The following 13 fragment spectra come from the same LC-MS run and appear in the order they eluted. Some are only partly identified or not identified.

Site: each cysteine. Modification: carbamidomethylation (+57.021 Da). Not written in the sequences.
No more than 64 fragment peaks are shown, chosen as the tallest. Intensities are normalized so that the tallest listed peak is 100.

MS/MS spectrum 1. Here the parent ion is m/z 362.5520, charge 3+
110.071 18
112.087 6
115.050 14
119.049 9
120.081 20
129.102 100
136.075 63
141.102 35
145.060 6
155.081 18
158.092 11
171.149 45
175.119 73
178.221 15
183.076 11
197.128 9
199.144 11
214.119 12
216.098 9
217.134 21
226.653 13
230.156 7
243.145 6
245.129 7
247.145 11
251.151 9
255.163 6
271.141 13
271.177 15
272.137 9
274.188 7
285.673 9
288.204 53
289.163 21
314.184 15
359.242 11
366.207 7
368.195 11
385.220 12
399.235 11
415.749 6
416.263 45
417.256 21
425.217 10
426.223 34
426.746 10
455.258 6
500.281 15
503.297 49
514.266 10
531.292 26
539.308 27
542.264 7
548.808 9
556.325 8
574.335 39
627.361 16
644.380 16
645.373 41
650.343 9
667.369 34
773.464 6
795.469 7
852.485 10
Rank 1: VVK(gg)AASGALR
How sure: very high
Annotation:
110.071 18 n/a
112.087 6 immonium R-17
115.050 14 n/a
119.049 9 n/a
120.081 20 n/a
129.102 100 n/a
136.075 63 n/a
141.102 35 n/a
145.060 6 n/a
155.081 18 n/a
158.092 11 y1-17
171.149 45 a2
175.119 73 y1
178.221 15 n/a
183.076 11 n/a
197.128 9 n/a
199.144 11 b2
214.119 12 n/a
216.098 9 internal ASG
217.134 21 n/a
226.653 13 n/a
230.156 7 n/a
243.145 6 y5-18^2+
245.129 7 n/a
247.145 11 n/a
251.151 9 n/a
255.163 6 n/a
271.141 13 n/a
271.177 15 y2-17
272.137 9 n/a
274.188 7 n/a
285.673 9 n/a
288.204 53 y2
289.163 21 n/a
314.184 15 y7-18^2+
359.242 11 y3
366.207 7 n/a
368.195 11 n/a
385.220 12 internal K(gg)AA
399.235 11 y4-17
415.749 6 n/a
416.263 45 y4
417.256 21 n/a
425.217 10 n/a
426.223 34 n/a
426.746 10 n/a
455.258 6 n/a
500.281 15 n/a
503.297 49 y5
514.266 10 n/a
531.292 26 n/a
539.308 27 n/a
542.264 7 n/a
548.808 9 n/a
556.325 8 y6-18
574.335 39 y6
627.361 16 y7-18
644.380 16 n/a
645.373 41 y7
650.343 9 n/a
667.369 34 n/a
773.464 6 n/a
795.469 7 n/a
852.485 10 n/a

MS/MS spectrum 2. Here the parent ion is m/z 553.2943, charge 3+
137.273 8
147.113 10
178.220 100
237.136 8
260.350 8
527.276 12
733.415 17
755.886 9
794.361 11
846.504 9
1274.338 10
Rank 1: HVCIQSSLAK(gg)VSSK
How sure: high
Annotation:
137.273 8 n/a
147.113 10 y1
178.220 100 n/a
237.136 8 b2
260.350 8 n/a
527.276 12 n/a
733.415 17 y6
755.886 9 n/a
794.361 11 b7-18
846.504 9 y7
1274.338 10 n/a

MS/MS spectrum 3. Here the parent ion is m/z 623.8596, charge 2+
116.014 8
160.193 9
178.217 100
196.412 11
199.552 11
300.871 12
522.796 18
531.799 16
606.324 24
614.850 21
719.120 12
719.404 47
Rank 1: LATK(gg)LSSSLGR
How sure: high
Annotation:
116.014 8 n/a
160.193 9 n/a
178.217 100 n/a
196.412 11 n/a
199.552 11 n/a
300.871 12 n/a
522.796 18 y9-18^2+
531.799 16 y9^2+
606.324 24 y6
614.850 21 prec-18^2+
719.120 12 n/a
719.404 47 y7

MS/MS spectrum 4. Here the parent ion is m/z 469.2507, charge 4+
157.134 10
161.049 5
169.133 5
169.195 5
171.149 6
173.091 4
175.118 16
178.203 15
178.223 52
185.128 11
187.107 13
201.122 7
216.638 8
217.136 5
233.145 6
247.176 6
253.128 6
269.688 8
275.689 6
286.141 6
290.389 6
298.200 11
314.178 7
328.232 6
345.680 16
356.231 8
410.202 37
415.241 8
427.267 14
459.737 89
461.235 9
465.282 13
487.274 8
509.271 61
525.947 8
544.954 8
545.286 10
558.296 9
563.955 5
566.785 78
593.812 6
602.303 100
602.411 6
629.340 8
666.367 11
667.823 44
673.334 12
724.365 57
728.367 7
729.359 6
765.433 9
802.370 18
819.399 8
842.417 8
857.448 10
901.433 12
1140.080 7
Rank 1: IAK(gg)LMADVVEEETRR
How sure: very high
Annotation:
157.134 10 a2
161.049 5 n/a
169.133 5 n/a
169.195 5 n/a
171.149 6 n/a
173.091 4 n/a
175.118 16 y1
178.203 15 n/a
178.223 52 n/a
185.128 11 b2
187.107 13 n/a
201.122 7 n/a
216.638 8 y3^2+
217.136 5 n/a
233.145 6 n/a
247.176 6 n/a
253.128 6 n/a
269.688 8 n/a
275.689 6 n/a
286.141 6 internal ADV
290.389 6 n/a
298.200 11 n/a
314.178 7 n/a
328.232 6 internal K(gg)L-28
345.680 16 y5^2+
356.231 8 internal K(gg)L
410.202 37 y6^2+
415.241 8 y3-17
427.267 14 b3
459.737 89 y7^2+
461.235 9 n/a
465.282 13 n/a
487.274 8 internal K(gg)LM
509.271 61 y8^2+
525.947 8 n/a
544.954 8 n/a
545.286 10 n/a
558.296 9 n/a
563.955 5 y13^3+
566.785 78 y9^2+
593.812 6 n/a
602.303 100 y10^2+
602.411 6 n/a
629.340 8 n/a
666.367 11 n/a
667.823 44 y11^2+
673.334 12 y5-17
724.365 57 y12^2+
728.367 7 n/a
729.359 6 n/a
765.433 9 n/a
802.370 18 y6-17
819.399 8 y6
842.417 8 n/a
857.448 10 n/a
901.433 12 y7-17
1140.080 7 n/a

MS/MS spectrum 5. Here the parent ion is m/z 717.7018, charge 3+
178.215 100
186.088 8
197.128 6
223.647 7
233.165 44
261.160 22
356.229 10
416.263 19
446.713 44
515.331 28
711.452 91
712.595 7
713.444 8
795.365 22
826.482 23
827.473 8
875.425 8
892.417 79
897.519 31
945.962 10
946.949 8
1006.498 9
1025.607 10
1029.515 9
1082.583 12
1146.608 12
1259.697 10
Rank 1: LETK(gg)SLSSSVLPPSYASDR
How sure: low
Annotation:
178.215 100 n/a
186.088 8 n/a
197.128 6 n/a
223.647 7 n/a
233.165 44 n/a
261.160 22 n/a
356.229 10 n/a
416.263 19 n/a
446.713 44 y8^2+
515.331 28 n/a
711.452 91 n/a
712.595 7 n/a
713.444 8 n/a
795.365 22 y7
826.482 23 n/a
827.473 8 n/a
875.425 8 n/a
892.417 79 y8
897.519 31 n/a
945.962 10 n/a
946.949 8 n/a
1006.498 9 n/a
1025.607 10 n/a
1029.515 9 b9-18
1082.583 12 n/a
1146.608 12 b10
1259.697 10 b11

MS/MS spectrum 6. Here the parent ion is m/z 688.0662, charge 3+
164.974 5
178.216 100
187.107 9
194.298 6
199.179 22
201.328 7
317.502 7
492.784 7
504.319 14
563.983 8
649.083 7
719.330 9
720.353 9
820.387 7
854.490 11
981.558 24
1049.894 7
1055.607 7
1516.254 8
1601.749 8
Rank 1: LLQSGGAK(gg)VLPGHSVPLFK
How sure: low
Annotation:
164.974 5 n/a
178.216 100 n/a
187.107 9 n/a
194.298 6 n/a
199.179 22 a2
201.328 7 n/a
317.502 7 n/a
492.784 7 n/a
504.319 14 y4
563.983 8 n/a
649.083 7 n/a
719.330 9 n/a
720.353 9 n/a
820.387 7 n/a
854.490 11 y16^2+
981.558 24 y9
1049.894 7 n/a
1055.607 7 n/a
1516.254 8 n/a
1601.749 8 n/a

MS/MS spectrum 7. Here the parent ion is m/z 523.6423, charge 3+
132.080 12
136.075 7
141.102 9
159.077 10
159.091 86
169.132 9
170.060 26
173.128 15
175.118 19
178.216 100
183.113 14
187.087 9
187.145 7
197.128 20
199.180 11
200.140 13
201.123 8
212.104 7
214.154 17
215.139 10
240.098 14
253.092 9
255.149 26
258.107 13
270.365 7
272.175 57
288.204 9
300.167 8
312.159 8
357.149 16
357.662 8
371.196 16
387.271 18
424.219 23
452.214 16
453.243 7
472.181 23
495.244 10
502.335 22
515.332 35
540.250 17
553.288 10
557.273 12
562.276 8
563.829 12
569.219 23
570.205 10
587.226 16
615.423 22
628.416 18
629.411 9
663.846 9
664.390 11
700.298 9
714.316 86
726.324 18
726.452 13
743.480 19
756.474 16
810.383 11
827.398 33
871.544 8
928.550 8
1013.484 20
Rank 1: QISLEK(gg)QLQVLR
How sure: high
Annotation:
132.080 12 n/a
136.075 7 n/a
141.102 9 n/a
159.077 10 n/a
159.091 86 n/a
169.132 9 n/a
170.060 26 n/a
173.128 15 n/a
175.118 19 y1
178.216 100 n/a
183.113 14 n/a
187.087 9 n/a
187.145 7 n/a
197.128 20 n/a
199.180 11 n/a
200.140 13 n/a
201.123 8 n/a
212.104 7 n/a
214.154 17 a2
215.139 10 n/a
240.098 14 n/a
253.092 9 n/a
255.149 26 n/a
258.107 13 n/a
270.365 7 n/a
272.175 57 n/a
288.204 9 y2
300.167 8 n/a
312.159 8 b3-17
357.149 16 n/a
357.662 8 n/a
371.196 16 n/a
387.271 18 y3
424.219 23 n/a
452.214 16 n/a
453.243 7 n/a
472.181 23 n/a
495.244 10 n/a
502.335 22 n/a
515.332 35 y4
540.250 17 n/a
553.288 10 n/a
557.273 12 n/a
562.276 8 n/a
563.829 12 n/a
569.219 23 n/a
570.205 10 n/a
587.226 16 n/a
615.423 22 n/a
628.416 18 y5
629.411 9 n/a
663.846 9 n/a
664.390 11 y10^2+
700.298 9 n/a
714.316 86 n/a
726.324 18 n/a
726.452 13 n/a
743.480 19 n/a
756.474 16 y6
810.383 11 n/a
827.398 33 n/a
871.544 8 n/a
928.550 8 n/a
1013.484 20 n/a

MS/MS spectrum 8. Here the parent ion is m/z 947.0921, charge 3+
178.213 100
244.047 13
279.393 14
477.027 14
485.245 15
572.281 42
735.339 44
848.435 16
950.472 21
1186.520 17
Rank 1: SLLSHEFQDETDTEEETLYSSK(gg)H
How sure: low
Annotation:
178.213 100 n/a
244.047 13 n/a
279.393 14 n/a
477.027 14 n/a
485.245 15 y3
572.281 42 y4
735.339 44 y5
848.435 16 y6
950.472 21 n/a
1186.520 17 b10

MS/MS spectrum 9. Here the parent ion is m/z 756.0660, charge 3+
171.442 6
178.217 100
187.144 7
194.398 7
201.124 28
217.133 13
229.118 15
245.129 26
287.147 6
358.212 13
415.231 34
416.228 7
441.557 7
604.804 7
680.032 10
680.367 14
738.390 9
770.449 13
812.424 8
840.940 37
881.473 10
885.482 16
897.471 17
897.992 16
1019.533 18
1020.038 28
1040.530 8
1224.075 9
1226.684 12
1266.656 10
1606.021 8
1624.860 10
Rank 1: VEPFLPGHYEVLDLK(gg)PNGK
How sure: high
Annotation:
171.442 6 n/a
178.217 100 n/a
187.144 7 n/a
194.398 7 n/a
201.124 28 a2
217.133 13 n/a
229.118 15 b2
245.129 26 n/a
287.147 6 n/a
358.212 13 internal PFL
415.231 34 y4
416.228 7 n/a
441.557 7 n/a
604.804 7 n/a
680.032 10 y17^3+
680.367 14 y17^3+ M+1
738.390 9 n/a
770.449 13 y6
812.424 8 n/a
840.940 37 y14^2+
881.473 10 n/a
885.482 16 y7
897.471 17 y15^2+
897.992 16 n/a
1019.533 18 y17^2+
1020.038 28 y17^2+ M+1
1040.530 8 b9
1224.075 9 n/a
1226.684 12 y10
1266.656 10 n/a
1606.021 8 n/a
1624.860 10 n/a

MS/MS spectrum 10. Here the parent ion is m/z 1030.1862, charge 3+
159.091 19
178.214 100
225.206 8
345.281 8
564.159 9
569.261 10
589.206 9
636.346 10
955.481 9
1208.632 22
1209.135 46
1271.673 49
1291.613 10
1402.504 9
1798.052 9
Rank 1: GDWSVGAPGGVQEITYTVPADKCGLVIGK(gg)
How sure: very low
Next best: GDWSVGAPGGVQEITYTVPADK(gg)CGLVIGK, very low
Localization is not certain.
Annotation, taking the likeliest candidate:
159.091 19 immonium W
178.214 100 n/a
225.206 8 n/a
345.281 8 n/a
564.159 9 n/a
569.261 10 n/a
589.206 9 n/a
636.346 10 y11^2+
955.481 9 n/a
1208.632 22 y22^2+
1209.135 46 y22^2+ M+1
1271.673 49 y11
1291.613 10 n/a
1402.504 9 n/a
1798.052 9 n/a

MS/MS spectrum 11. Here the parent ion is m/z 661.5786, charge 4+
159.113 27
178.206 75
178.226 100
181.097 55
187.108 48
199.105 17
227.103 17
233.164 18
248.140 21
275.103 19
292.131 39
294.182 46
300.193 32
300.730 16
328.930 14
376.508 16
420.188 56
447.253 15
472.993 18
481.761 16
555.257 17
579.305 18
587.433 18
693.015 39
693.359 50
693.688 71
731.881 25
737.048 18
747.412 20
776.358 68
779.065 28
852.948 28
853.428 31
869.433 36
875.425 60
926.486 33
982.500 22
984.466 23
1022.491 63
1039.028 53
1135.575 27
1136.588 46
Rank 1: YQQFPEFK(gg)ILNHDMTLTEFK
How sure: high
Annotation:
159.113 27 n/a
178.206 75 n/a
178.226 100 n/a
181.097 55 n/a
187.108 48 n/a
199.105 17 n/a
227.103 17 n/a
233.164 18 n/a
248.140 21 n/a
275.103 19 b2-17
292.131 39 b2
294.182 46 y2
300.193 32 n/a
300.730 16 n/a
328.930 14 n/a
376.508 16 n/a
420.188 56 b3
447.253 15 n/a
472.993 18 n/a
481.761 16 n/a
555.257 17 n/a
579.305 18 n/a
587.433 18 n/a
693.015 39 y16^3+
693.359 50 n/a
693.688 71 n/a
731.881 25 n/a
737.048 18 n/a
747.412 20 n/a
776.358 68 n/a
779.065 28 n/a
852.948 28 n/a
853.428 31 n/a
869.433 36 y7
875.425 60 n/a
926.486 33 n/a
982.500 22 n/a
984.466 23 y8
1022.491 63 n/a
1039.028 53 y16^2+
1135.575 27 n/a
1136.588 46 n/a

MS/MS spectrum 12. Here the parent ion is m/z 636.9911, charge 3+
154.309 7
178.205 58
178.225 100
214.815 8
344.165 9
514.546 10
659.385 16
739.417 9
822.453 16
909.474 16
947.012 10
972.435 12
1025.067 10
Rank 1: LPVMMDEALSYLEK(gg)R
How sure: low
Annotation:
154.309 7 n/a
178.205 58 n/a
178.225 100 n/a
214.815 8 n/a
344.165 9 n/a
514.546 10 n/a
659.385 16 y4
739.417 9 n/a
822.453 16 y5
909.474 16 y6
947.012 10 n/a
972.435 12 n/a
1025.067 10 n/a

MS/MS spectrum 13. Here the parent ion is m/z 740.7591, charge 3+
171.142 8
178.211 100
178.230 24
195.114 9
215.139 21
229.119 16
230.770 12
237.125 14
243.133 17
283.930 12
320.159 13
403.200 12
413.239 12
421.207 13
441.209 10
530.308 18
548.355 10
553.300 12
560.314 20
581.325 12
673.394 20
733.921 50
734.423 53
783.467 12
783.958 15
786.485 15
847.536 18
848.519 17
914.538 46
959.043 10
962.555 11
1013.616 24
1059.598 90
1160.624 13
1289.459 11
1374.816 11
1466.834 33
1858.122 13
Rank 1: ELVEIAVPENLVGAILGK(gg)GGK
How sure: low
Next best: ELVEIAVPENLVGAILGKGGK(gg), low
Localization is not certain.
Annotation, taking the likeliest candidate:
171.142 8 n/a
178.211 100 n/a
178.230 24 n/a
195.114 9 n/a
215.139 21 a2
229.119 16 n/a
230.770 12 n/a
237.125 14 n/a
243.133 17 b2
283.930 12 n/a
320.159 13 n/a
403.200 12 n/a
413.239 12 internal VEIA
421.207 13 n/a
441.209 10 n/a
530.308 18 n/a
548.355 10 n/a
553.300 12 internal PENLV
560.314 20 y5
581.325 12 n/a
673.394 20 y6
733.921 50 y14^2+
734.423 53 y14^2+ M+1
783.467 12 y15^2+
783.958 15 n/a
786.485 15 y7
847.536 18 n/a
848.519 17 n/a
914.538 46 y9
959.043 10 n/a
962.555 11 n/a
1013.616 24 y10
1059.598 90 n/a
1160.624 13 n/a
1289.459 11 n/a
1374.816 11 n/a
1466.834 33 y14
1858.122 13 n/a

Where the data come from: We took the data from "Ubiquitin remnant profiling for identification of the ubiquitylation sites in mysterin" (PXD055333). Sample species: Homo sapiens. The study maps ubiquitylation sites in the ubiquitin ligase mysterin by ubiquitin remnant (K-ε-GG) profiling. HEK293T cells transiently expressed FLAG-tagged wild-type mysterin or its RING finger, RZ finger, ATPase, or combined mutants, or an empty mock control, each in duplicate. Digestion was done with trypsin. MS2 spectra: HCD, acquired on Orbitrap Fusion Lumos.